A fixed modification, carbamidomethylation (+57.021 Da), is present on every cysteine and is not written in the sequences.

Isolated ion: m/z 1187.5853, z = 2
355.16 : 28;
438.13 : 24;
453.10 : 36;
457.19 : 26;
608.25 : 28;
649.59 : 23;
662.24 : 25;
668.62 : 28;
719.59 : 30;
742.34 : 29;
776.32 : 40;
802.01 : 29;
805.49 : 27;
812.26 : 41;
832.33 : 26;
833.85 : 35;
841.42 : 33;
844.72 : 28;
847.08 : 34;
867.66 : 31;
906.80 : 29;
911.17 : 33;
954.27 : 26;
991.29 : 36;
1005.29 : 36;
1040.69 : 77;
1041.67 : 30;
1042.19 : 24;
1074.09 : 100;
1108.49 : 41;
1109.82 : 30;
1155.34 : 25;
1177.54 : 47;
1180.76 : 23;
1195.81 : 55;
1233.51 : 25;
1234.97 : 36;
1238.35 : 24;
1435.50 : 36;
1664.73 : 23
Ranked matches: {"GNANLQLIDSDGSTVLNTSANGGR": "60%"}
Measured neutral mass: 2373.156 Da
Assigned peaks: 776.32: y8; 1435.50: y15; 453.10: b5-NH3; 608.25: y13-H2O 2+; 457.19: y5-NH3; 832.33: y17 2+; 662.24: y7; 1233.51: y13; 1180.76: b12-H2O

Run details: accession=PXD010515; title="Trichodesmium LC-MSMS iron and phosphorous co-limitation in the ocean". The analysed material came from Trichodesmium erythraeum IMS101. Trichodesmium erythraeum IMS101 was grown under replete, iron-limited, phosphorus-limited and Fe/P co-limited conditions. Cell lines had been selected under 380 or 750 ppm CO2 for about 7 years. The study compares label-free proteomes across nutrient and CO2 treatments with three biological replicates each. Conditions of this sample: strain: IMS101. Digested with trypsin. Data acquired on Orbitrap Fusion. Fragments were measured at unit resolution, so match them within 0.5 m/z.